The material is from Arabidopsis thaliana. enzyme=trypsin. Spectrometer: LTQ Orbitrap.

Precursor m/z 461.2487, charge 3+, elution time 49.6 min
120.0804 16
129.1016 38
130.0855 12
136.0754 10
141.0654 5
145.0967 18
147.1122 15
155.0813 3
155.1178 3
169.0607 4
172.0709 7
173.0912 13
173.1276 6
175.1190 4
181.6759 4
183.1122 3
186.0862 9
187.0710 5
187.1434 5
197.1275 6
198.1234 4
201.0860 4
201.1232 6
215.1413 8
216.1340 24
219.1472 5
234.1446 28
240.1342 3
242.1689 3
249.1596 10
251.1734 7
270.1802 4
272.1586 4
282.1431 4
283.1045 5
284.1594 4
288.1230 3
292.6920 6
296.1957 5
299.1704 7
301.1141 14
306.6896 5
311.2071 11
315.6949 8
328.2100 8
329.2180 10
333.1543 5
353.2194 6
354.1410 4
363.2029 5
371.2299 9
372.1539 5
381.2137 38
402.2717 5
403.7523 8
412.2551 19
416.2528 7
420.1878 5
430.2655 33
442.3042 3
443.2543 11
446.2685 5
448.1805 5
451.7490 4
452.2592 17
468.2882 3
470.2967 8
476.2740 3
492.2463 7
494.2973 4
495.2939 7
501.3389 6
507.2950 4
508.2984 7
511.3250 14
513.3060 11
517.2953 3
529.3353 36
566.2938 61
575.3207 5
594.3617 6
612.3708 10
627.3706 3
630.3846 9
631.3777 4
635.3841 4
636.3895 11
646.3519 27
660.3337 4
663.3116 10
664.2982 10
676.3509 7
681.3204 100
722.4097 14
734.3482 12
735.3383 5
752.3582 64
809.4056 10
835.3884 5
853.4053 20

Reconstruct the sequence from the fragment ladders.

The 3+ precursor ion, m/z 461.2487, has neutral mass 1380.724 Da.

y ions in order from the C-terminus, measured from water plus a proton (19.018):
y1 147.1122: +128.0944 = K
y2 234.1446: +87.0324 = S
y3 381.2137: +147.0691 = F
y5 566.2938: +185.0801 = possibly A + N, or G + Q (order not shown)
y6 681.3204: +115.0266 = D
y7 752.3582: +71.0378 = A
y8 853.4053: +101.0471 = T
MH+ minus the last y ion: 528.33 = a gap, not read here

Stepping through the b ions from the N-terminus, beginning from a proton (1.007):
b2 216.1340: +215.1267 = possibly K + S (order not shown)
b3 329.2180: +113.0840 = L/I
b4 430.2655: +101.0475 = T
b5 529.3353: +99.0698 = V
b6 630.3846: +101.0493 = T

Putting the steps together: <215.1267>LTVTAD<185.0801>FSK. This is not a full sequence. L stands for leucine or isoleucine, which have the same mass.

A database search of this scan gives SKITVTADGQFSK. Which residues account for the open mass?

- SK: calculated 215.127, observed 215.1267
- GQ: calculated 185.080, observed 185.0801
Its calculated mass is 1380.725 Da, and the precursor gives 1380.724.

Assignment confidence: 99%
Matched peaks: imm(F) at 120.08 | y(1)-H2O at 129.10 | y(1)-NH3 at 130.09 | int TA-CO at 145.10 | y(1) at 147.11 | int TA-H2O at 155.08 | int TA at 173.09 | int TV-CO at 173.13 | int TV-H2O at 183.11 | int GQ at 186.09 | int AD at 187.07 | int IT-CO at 187.14 | int IT-H2O at 197.13 | b(2)-H2O at 198.12 | int TV at 201.12 | int IT at 215.14 | b(2) at 216.13 | y(2) at 234.14 | int VTA at 272.16 | int DGQ at 301.11 | b(6)-H2O++ at 306.69 | b(3)-H2O at 311.21 | b(6)++ at 315.69 | b(3) at 329.22 | int GQF at 333.15 | y(3)-H2O at 363.20 | int ADGQ at 372.15 | y(3) at 381.21 | a(4) at 402.27 | b(4)-H2O at 412.26 | int GQFS at 420.19 | b(4) at 430.27 | int KITV at 442.30 | int DGQF at 448.18 | y(4)-NH3 at 492.25 | a(5) at 501.34 | b(5)-H2O at 511.33 | b(5) at 529.34 | y(5) at 566.29 | b(6)-H2O at 612.37 | b(6) at 630.38 | y(6)-H2O at 663.31 | y(6)-NH3 at 664.30 | y(6) at 681.32 | y(7)-H2O at 734.35 | y(7)-NH3 at 735.34 | y(7) at 752.36 | y(8)-H2O at 835.39 | y(8) at 853.41